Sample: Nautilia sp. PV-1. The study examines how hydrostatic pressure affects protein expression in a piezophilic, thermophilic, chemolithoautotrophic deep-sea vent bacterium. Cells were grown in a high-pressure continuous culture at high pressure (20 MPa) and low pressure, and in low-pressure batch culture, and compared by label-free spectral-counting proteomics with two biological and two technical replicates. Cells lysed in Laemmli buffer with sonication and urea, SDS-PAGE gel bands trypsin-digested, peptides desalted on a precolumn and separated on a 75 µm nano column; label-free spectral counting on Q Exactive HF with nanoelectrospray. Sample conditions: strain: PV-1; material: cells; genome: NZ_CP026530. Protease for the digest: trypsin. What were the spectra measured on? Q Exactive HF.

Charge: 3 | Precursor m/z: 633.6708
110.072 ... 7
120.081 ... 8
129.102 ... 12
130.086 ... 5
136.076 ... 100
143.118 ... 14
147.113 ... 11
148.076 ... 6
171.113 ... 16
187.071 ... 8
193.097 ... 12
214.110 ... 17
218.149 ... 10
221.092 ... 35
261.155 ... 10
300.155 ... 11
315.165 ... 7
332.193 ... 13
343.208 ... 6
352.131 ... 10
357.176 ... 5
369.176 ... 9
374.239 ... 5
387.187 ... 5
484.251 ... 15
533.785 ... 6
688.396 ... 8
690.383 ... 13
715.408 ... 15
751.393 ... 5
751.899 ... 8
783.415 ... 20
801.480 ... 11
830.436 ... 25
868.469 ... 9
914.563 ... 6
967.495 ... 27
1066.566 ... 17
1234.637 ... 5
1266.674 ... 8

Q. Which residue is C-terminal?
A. Lysine, i.e. K.

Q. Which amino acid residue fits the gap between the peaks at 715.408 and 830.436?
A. The step is 115.028; asparagine (N) with deamidation has residue mass 115.027 and matches it.

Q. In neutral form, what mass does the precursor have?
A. In daltons, 1897.991, from (m/z − 1.00728) × 3.

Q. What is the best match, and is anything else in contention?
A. YGLGEISIVHN(deam)GNLVNAK - very high

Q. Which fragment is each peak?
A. Imm-H (110.072); y1-H2O (129.102); y1-NH3 (130.086); Imm-Y (136.076); int(GL-CO) (143.118); y1 (147.113); int(GL) (171.113); int(GE) (187.071); a2 (193.097); y2 (218.149); b2 (221.092); int(LGE) (300.155); y3-NH3 (315.165); y3 (332.193); int(GLGE) (357.176); int(GEIS) (387.187); y9++ (484.251); y10++ (533.785); y13++ (690.383); y7 (715.408); y15++ (783.415); y8 (830.436); y17++ (868.469); y9 (967.495); y10 (1066.566); y12 (1266.674)

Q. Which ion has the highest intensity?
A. m/z 136.076 corresponds to Imm-Y, i.e. the immonium ion of tyrosine.

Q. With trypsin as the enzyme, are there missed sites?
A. No missed cleavages.

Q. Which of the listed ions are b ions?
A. b2.

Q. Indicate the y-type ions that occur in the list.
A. y1, y2, y3, y7, y8, y9, y10, y12, y13, y15 and y17.